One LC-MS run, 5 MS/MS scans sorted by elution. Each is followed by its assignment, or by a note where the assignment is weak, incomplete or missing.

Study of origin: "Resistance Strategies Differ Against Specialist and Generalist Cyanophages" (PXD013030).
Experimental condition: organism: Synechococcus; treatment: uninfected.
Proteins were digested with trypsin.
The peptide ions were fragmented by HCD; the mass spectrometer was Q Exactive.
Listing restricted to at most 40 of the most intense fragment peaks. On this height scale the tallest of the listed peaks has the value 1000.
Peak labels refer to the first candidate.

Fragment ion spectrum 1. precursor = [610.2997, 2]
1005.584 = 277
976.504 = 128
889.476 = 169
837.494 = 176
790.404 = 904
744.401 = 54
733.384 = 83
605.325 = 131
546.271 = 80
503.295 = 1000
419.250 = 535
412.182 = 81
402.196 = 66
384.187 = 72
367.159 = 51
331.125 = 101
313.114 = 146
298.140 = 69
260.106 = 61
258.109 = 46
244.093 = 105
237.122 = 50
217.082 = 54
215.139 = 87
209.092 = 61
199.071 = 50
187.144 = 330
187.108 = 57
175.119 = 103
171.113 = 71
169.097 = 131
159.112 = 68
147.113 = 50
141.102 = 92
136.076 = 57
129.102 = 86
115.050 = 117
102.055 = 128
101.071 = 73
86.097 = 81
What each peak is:
175.119,y1 +R
605.325,y5
733.384,y6 +Q
790.404,y7 +G
889.476,y8 +V
976.504,y9 +S
115.050,b2 +GG
244.093,b3 +E
331.125,b4 +S
313.114,b4-18
412.182,b5-18
86.097,imm(L/I)
101.071,imm(Q)
102.055,imm(E)
Candidates, best first:
#1 GGESVGQS[Formyl]TLTR [uncertain, 40%]
#2 GGESVGQST[Formyl]LTR [outside chance, 25%]
#3 GGESVGQSTLT[Formyl]R [outside chance, 25%]
The peaks do not settle the modification site.

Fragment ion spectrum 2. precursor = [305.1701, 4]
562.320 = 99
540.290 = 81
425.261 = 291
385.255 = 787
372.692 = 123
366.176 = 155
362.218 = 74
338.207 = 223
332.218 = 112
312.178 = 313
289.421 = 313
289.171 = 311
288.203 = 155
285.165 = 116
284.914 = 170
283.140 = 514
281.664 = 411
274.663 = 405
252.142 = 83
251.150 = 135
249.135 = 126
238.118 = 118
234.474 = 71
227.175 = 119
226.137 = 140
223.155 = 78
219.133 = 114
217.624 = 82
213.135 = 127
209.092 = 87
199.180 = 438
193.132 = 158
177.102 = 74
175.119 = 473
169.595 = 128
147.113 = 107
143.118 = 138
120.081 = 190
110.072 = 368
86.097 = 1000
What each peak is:
175.119,y1 +R
312.178,y2 +H
425.261,y3 +I
213.135,y3^2
562.320,y4 +H
281.664,y4^2
338.207,y5^2 +L
283.140,b3 +KN[Ammonia-loss]G
209.092,b2-17
366.176,b4-64
289.171,parent-64^4
199.180,int. LL-28
223.155,int. LH-28
227.175,int. LL
251.150,int. LH
86.097,imm(L/I)
110.072,imm(H)
289.421,parent-64^4 iso1
Candidates, best first:
#1 KN[Ammonia-loss]GM[Oxidation]LLHIHR [uncertain, 60%]
#2 anything else [uncertain, 40%]

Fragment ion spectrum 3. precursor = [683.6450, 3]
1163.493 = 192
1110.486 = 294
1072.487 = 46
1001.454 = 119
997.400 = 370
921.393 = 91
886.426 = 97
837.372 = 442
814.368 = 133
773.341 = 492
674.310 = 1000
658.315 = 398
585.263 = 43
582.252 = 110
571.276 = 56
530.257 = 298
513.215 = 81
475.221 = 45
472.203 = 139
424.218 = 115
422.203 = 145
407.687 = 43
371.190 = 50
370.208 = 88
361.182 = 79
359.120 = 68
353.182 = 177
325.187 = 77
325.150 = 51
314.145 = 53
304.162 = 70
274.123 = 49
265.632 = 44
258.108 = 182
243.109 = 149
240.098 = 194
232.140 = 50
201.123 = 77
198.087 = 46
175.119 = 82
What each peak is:
175.119,y1 +R
304.162,y2 +E
530.257,y4 +PE
265.632,y4^2
658.315,y6 +GA
773.341,y7 +D
886.426,y8 +I
1001.454,y9 +D
1072.487,y10 +A
243.109,b2 +[Carbamidomethyl]-GQ
314.145,b3 +A
814.368,b7
407.687,b7^2
1163.493,b10 +YAD
582.252,b10^2
Candidates, best first:
#1 [Carbamidomethyl]-GQAEKQDYADIDGAPEER [favoured, 70%]
#2 anything else [outside chance, 30%]

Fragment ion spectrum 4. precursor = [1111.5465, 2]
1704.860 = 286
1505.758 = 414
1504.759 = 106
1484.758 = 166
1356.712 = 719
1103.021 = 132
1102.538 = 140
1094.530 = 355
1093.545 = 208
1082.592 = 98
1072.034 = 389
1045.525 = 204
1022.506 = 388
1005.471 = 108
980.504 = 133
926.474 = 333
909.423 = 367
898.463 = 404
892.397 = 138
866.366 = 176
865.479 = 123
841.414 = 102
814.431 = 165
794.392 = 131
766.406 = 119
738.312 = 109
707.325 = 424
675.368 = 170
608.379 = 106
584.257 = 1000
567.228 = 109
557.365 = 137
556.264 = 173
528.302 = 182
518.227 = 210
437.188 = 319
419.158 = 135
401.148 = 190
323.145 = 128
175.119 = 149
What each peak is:
175.119,y1 +R
1045.525,y10
1356.712,y13 +PTL
1484.758,y14 +Q
1704.860,y16 +GY
419.158,b4
518.227,b5 +V
738.312,b7 +GY
866.366,b8 +Q
401.148,b4-18
1102.538,parent-18^2
1103.021,parent-17^2
Candidates, best first:
#1 M[Oxidation]P[Oxidation]SAVGYQPTLGTDVGALQER [uncertain, 40%]
#2 anything else [uncertain, 60%]

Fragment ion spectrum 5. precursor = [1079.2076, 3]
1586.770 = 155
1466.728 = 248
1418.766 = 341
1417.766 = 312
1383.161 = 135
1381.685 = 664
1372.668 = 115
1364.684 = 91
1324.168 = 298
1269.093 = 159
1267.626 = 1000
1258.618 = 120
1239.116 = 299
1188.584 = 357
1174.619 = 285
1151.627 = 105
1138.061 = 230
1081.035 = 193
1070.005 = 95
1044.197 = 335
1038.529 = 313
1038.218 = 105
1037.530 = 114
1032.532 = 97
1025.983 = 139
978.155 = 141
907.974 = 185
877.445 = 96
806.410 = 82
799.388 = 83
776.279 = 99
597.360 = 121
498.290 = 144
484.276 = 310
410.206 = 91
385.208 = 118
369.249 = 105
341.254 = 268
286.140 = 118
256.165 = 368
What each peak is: none made
Candidates, best first: no peptide assigned